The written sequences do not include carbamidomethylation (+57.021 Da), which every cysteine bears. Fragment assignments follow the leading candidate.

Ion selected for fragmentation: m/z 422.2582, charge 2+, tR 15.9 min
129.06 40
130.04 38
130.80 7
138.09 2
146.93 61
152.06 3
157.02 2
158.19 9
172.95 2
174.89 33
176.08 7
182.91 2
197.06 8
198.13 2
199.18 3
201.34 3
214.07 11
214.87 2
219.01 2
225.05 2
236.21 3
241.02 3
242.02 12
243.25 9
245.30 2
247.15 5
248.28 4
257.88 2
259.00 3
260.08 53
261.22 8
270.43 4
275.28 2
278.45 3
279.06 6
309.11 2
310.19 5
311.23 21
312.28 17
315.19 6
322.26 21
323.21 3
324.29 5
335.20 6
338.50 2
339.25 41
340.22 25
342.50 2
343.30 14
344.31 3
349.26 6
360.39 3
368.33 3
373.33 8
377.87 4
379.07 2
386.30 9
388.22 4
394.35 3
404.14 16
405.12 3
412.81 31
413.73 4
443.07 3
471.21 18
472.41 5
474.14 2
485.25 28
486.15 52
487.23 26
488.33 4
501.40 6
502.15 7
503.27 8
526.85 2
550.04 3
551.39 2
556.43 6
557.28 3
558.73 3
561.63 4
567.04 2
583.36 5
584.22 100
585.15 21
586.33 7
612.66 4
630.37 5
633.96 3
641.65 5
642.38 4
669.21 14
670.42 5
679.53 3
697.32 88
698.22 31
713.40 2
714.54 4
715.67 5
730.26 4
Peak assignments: 129.06 y1-H2O+, 146.93 y1+, 197.06 b2-NH3+, 214.07 b2+, 260.08 y2+, 315.19 a3+, 343.30 b3+, 471.21 b4+, 472.41 b4+ isotope, 584.22 b5+, 585.15 b5+ isotope, 630.37 y5+, 697.32 b6+, 698.22 b6+ isotope
Top hit: GREQILK, probability 0.95
Formula: C36H66N12O11
Matched intensity: 41%
Bonds covered: 5 of 6
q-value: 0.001
From protein: ATP-dependent zinc metalloprotease FtsH (ftsH, Q8X9L0)
Organism: Escherichia coli
Neutral mass: 842.502 Da
Order not shown by the fragments: G1-R2

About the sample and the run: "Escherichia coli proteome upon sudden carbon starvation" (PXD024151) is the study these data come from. Sample species: Escherichia coli. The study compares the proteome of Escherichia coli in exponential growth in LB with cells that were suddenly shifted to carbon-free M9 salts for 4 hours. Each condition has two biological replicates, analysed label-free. Recorded for this sample: material: cells. The peptides come from proteins digested with trypsin. Recorded with CID fragmentation (instrument: LTQ Orbitrap Elite). Expect fragment mass errors of up to 0.5 m/z.